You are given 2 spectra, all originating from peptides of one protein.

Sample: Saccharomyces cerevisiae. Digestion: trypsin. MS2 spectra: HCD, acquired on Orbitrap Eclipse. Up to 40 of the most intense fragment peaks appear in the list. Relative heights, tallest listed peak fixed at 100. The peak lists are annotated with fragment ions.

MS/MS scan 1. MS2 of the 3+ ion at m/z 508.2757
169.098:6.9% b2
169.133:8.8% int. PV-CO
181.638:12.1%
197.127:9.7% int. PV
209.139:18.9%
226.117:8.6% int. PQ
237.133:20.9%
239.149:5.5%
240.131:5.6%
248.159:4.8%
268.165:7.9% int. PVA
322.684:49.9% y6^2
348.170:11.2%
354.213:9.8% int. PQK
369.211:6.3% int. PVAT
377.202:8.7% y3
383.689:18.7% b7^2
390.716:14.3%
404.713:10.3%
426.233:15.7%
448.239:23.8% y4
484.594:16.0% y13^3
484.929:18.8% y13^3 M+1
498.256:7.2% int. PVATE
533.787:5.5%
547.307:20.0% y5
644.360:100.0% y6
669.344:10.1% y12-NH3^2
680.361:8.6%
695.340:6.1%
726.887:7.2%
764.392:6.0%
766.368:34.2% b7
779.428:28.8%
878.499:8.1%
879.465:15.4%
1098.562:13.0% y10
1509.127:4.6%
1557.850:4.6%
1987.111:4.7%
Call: APQKPEDIPVATEK
Confidence: 99%

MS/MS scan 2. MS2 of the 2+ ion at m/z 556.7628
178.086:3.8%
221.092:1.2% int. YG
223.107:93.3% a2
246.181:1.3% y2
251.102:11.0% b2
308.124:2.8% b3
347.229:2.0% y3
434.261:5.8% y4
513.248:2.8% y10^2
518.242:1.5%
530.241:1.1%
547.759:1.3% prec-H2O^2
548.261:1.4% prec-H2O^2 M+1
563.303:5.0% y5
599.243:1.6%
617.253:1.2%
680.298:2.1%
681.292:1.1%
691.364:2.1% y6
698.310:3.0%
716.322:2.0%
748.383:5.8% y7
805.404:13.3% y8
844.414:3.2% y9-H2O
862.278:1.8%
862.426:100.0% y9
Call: SYGGGQESTVK
Confidence: 99%

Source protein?
Flavoprotein-like protein YCP4 (YCP4, P25349).

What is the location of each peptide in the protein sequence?
APQKPEDIPVATEK (52-65), SYGGGQESTVK (117-127).

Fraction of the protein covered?
10%, that is 25 of 247 residues.